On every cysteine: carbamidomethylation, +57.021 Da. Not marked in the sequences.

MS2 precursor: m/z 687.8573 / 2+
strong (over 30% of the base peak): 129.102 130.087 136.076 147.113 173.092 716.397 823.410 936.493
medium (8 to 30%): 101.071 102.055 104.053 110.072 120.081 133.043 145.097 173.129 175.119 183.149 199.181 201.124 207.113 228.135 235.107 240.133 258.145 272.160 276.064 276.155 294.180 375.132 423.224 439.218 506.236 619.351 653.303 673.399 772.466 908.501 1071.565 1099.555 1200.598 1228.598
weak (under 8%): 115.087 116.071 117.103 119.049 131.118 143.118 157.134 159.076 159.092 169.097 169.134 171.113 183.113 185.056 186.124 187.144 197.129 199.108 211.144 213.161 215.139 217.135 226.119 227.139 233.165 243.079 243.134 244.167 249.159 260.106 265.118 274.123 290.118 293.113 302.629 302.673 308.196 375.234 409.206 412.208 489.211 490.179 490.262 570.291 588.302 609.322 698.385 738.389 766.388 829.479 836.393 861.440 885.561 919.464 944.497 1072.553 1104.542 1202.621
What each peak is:
102.055 → Imm-E
120.081 → Imm-F
129.102 → y1-18
130.087 → y1-17
136.076 → Imm-Y
147.113 → y1
258.145 → y2-18
276.155 → y2
412.208 → b7^2+
439.218 → y3
489.211 → b4-17
506.236 → b4
609.322 → y5
653.303 → b5
738.389 → a6
766.388 → b6
823.410 → b7
908.501 → a8
919.464 → b8-17
936.493 → b8
1071.565 → a9
1099.555 → b9
1200.598 → y10-18
1228.598 → b10
Call: RFSDFLGLYEK
Certainty: 0.99
Modified residues: none
Theoretical neutral mass: 1373.6980 Da
Precursor mass error: +1.5 ppm
Backbone bonds with an ion: 7 of 10
From protein: Sorting nexin 2 (EmuJ_000828200, A0A068Y7D1)
Residues: 43-53
Taxon: Echinococcus multilocularis

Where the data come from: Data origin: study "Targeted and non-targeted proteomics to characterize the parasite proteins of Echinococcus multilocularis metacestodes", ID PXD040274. Species sampled: Echinococcus multilocularis. Vesicle tissue lysed in 8 M urea, reduced, alkylated, short SDS-PAGE, lane cut into five slices, in-gel trypsin digestion; nanoLC C18 40-min gradient on Q Exactive, data-dependent top-10 label-free acquisition. Recorded for this sample: material: metacestode vesicle tissue; method: nanoLC C18, Q Exactive, data-dependent label-free. Digest: trypsin. The data were collected using HCD fragmentation.